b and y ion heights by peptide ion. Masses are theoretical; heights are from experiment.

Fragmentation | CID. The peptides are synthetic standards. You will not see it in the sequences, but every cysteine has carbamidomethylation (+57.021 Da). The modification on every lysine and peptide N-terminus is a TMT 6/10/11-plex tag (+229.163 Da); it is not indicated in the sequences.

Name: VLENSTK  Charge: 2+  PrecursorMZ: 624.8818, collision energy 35
329.239 23 b1+
376.276 100 y1+
442.323 28 b2+
460.766 8 y6++
477.323 42 y2+
564.355 13 y3+
571.365 33 b3+
678.398 28 y4+
685.408 8 b4+
772.440 28 b5+
807.441 16 y5+
873.488 40 b6+
920.525 43 y6+

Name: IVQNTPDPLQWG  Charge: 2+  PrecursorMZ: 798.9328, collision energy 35
262.119 17 y2+
343.254 28 b1+
390.177 17 y3+
442.323 44 b2+
570.381 22 b3+
600.314 56 y5+
684.424 33 b4+
715.341 11 y6+
785.472 100 b5+
812.394 50 y7+
882.525 6 b6+
913.441 22 y8+
997.552 94 b7+
1027.484 11 y9+
1155.543 28 y10+
1207.688 50 b9+
1254.611 11 y11+
1335.747 89 b10+

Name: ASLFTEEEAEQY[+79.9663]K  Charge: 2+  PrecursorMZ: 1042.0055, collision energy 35
301.207 6 b1+
376.276 39 y1+
388.239 28 b2+
501.323 49 b3+
603.268 3 y7++
619.305 23 y2+
648.392 45 b4+
667.789 11 y8++
718.313 1 y9++
747.364 6 y3+
749.440 31 b5+
791.847 4 y10++
848.389 5 y11++
876.407 13 y4+
878.482 75 b6+
947.444 100 y5+
1007.525 79 b7+
1076.486 17 y6+
1136.567 88 b8+
1205.529 19 y7+
1207.604 46 b9+
1334.571 17 y8+
1336.647 60 b10+
1435.619 50 y9+
1464.706 30 b11+
1582.688 35 y10+
1695.772 10 y11+
1707.735 21 b12+
1782.804 21 y12+